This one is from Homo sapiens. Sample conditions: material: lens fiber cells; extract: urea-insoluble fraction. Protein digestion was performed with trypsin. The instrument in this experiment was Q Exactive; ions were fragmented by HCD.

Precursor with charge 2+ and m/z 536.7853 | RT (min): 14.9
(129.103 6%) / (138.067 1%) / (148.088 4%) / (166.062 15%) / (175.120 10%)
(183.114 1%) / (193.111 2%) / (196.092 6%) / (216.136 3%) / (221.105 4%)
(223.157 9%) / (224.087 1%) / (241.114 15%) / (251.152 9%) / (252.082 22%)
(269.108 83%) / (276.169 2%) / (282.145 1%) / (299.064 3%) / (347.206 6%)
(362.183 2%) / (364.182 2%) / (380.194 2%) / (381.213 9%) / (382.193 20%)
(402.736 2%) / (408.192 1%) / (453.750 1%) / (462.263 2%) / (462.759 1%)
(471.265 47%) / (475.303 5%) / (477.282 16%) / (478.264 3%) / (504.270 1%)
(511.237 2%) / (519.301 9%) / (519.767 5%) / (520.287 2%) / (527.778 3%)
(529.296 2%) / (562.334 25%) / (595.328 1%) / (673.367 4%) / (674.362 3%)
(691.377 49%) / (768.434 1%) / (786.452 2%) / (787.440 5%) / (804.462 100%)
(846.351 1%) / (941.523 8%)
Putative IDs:
1. MHLESKATR, confident, 99%
Chemical formula: C44H77N15O14S
Calculated monoisotopic mass: 1071.5495 Da
Precursor mass error: +6.1 ppm
Cleavages seen: 8 of 8
Protein match: Phakinin (BFSP2, Q13515)
Residues: 138-146
Species: Homo sapiens
Order not shown by the fragments: none
Peak annotations:
ion	m/z
y1	175.120
y2	276.169
y3	347.206
y4	475.303
y5	562.334
y6	691.377
y7	804.462
y7^2	402.736
y8	941.523
y8^2	471.265
b2	269.108
b3	382.193
b4	511.237
y6-18	673.367
y7-18	786.452
y7-17	787.440
y8-18^2	462.263
b3-18	364.182
a2	241.114
precursor-18^2	527.778
int. SK	216.136
int. HL-28	223.157
int. HL	251.152
int. HLE-18	362.183
int. HLE	380.194